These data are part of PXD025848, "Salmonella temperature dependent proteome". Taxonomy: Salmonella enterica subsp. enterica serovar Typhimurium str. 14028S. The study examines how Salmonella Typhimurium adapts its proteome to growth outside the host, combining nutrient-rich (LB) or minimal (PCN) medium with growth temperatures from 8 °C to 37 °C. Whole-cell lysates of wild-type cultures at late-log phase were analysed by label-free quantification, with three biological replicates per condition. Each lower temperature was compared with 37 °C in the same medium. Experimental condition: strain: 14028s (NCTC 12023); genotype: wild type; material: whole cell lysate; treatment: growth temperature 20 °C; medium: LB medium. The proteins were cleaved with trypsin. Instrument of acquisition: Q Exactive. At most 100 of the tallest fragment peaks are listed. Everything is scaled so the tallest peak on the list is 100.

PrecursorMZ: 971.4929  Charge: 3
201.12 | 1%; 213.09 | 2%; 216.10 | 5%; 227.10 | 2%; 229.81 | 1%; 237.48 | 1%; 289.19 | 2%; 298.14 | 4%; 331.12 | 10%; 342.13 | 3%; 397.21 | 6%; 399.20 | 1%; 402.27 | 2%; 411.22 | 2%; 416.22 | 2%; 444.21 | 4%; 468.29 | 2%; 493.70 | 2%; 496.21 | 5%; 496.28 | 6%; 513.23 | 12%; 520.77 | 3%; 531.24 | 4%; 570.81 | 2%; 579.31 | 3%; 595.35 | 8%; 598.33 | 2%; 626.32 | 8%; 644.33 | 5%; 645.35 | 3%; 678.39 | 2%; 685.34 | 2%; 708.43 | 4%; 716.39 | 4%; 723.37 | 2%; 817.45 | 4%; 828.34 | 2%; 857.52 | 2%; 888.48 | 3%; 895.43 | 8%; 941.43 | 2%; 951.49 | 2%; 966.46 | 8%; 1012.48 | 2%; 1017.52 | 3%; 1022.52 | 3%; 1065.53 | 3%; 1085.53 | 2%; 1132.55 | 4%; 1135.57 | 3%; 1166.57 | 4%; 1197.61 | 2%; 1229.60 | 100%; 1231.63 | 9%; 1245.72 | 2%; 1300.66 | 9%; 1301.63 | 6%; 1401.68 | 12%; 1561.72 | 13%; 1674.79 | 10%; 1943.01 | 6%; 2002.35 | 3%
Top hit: SQDISIPEAVVVLC(+57.02)TAPDEATAQDLAAK, confident, 99%
Modified residues: carbamidomethylation on C14
Formula: C124H206N32O46S
Matched intensity: 73%
Backbone bonds with an ion: 18 of 27
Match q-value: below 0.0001
Residues whose order the peaks leave open: S1-Q2, P7-V12, Q23-D24, A26-K28
Fragment matches: 289.19 y3, 402.27 y4, 645.35 y6, 716.39 y7, 817.45 y8, 888.48 y9, 1017.52 y10, 1132.55 y11, 1229.60 y12, 1300.66 y13, 1401.68 y14, 1561.72 y15, 1674.79 y16, 216.10 b2, 331.12 b3, 444.21 b4, 531.24 b5, 644.33 b6, 201.12 y2-NH3, 513.23 b5-H2O, 626.32 b6-H2O, 723.37 b7-H2O, 1022.52 b10-H2O, 416.22 a4, 213.09 int. PD, 227.10 int. PE, 298.14 int. PEA, 342.13 int. PDE, 397.21 int. PEAV, 411.22 int. IPEA, 496.28 int. PEAVV, 595.35 int. PEAVVV